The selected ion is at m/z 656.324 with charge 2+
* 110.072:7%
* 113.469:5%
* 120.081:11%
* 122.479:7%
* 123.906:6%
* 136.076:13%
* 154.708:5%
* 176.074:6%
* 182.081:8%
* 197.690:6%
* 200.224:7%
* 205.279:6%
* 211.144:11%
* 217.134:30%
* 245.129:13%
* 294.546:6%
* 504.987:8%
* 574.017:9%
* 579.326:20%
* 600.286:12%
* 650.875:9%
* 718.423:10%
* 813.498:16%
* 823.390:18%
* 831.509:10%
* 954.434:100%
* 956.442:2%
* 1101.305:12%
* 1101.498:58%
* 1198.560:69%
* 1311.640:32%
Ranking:
1) LPFMEDLRQY (very high, 99%)
Monoisotopic mass: 1310.6329 Da; Matched intensity: 74%; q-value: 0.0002
Explained peaks:
954.43: y7
1198.56: y9
1101.50: y8
1311.64: precursor
217.13: internal PF-28
579.33: y4
823.39: y6
245.13: internal PF
136.08: Imm-Y
600.29: b5-18
211.14: b2
120.08: Imm-F
182.08: y1

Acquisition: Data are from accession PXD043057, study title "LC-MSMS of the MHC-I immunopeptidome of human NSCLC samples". The sample under study is from Homo sapiens. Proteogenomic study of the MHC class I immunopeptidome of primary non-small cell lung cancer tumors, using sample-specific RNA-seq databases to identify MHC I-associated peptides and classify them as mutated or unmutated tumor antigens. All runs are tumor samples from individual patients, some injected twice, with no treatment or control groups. Conditions of this sample: material: lung tumor tissue; clinical group: non-small cell lung carcinoma; extract: MHC class I immunoprecipitation (W6/32), eluted peptides. The workflow contained no protease digestion step. Instrument used: orbitrap.